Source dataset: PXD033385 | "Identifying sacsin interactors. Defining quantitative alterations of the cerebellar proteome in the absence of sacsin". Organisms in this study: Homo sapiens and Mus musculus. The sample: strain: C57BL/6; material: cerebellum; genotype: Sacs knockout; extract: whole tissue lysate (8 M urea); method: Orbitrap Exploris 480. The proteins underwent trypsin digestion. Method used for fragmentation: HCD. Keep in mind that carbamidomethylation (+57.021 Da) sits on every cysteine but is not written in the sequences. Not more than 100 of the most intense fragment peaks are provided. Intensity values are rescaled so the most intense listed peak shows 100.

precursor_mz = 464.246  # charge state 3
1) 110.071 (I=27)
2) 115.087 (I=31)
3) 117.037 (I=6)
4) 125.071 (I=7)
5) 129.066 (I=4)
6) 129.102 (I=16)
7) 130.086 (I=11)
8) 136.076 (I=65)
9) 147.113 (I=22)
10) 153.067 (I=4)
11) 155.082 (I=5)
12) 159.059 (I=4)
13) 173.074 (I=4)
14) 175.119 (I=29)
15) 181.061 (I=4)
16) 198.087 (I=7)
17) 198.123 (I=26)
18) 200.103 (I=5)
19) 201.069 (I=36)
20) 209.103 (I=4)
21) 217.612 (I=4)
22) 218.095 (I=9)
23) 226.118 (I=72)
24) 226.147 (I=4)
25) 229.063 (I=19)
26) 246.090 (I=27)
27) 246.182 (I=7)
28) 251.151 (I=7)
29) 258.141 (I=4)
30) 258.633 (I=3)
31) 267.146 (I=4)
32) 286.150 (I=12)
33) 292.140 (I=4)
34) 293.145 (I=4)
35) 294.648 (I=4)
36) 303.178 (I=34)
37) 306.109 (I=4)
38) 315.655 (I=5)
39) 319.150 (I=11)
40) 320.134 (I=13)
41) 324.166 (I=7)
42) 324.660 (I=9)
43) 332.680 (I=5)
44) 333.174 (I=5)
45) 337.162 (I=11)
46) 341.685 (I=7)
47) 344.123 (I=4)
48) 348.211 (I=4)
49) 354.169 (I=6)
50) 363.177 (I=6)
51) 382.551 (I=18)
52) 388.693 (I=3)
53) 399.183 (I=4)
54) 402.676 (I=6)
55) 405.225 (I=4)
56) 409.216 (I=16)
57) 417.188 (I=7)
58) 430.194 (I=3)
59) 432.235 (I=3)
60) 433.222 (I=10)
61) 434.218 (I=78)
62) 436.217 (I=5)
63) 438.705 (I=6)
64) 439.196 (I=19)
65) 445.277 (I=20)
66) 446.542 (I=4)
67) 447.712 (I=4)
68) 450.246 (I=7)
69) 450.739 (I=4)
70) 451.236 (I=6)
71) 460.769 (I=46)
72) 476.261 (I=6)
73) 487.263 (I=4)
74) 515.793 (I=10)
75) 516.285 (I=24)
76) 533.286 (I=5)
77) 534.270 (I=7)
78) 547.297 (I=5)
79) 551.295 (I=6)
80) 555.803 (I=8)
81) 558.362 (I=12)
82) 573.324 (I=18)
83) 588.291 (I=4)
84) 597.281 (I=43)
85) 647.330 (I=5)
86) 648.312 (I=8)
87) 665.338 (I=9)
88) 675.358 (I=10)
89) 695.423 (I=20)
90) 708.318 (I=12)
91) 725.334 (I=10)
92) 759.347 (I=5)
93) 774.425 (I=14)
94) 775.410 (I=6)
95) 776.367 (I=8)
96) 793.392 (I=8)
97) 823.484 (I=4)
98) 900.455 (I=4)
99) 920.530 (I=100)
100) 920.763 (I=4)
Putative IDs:
1) MNPQPQHIAQVK (secure, 99%)
PTMs: none
Elemental formula: C60H99N19O17S
Theoretical neutral mass: 1389.7187 Da
Cleavages seen: 8 of 11
From protein: Mast/stem cell growth factor receptor Kit (Kit, P05532)
Taxon: Mus musculus
Labelled peaks: 110.071 [imm. H] | 129.102 [y1-H2O] | 130.086 [y1-NH3] | 147.113 [y1] | 218.095 [a2] | 229.063 [b2-NH3] | 246.090 [b2] | 246.182 [y2] | 348.211 [y6++] | 363.177 [internal-PQH] | 382.551 [y10+++] | 417.188 [b7++] | 445.277 [y4] | 450.246 [internal-QHIA] | 460.769 [y8++] | 476.261 [internal-PQHI] | 516.285 [y9-NH3++] | 547.297 [internal-PQHIA] | 558.362 [y5] | 573.324 [y10++] | 588.291 [internal-PQPQH] | 675.358 [internal-PQHIAQ] | 695.423 [y6] | 823.484 [y7] | 920.530 [y8]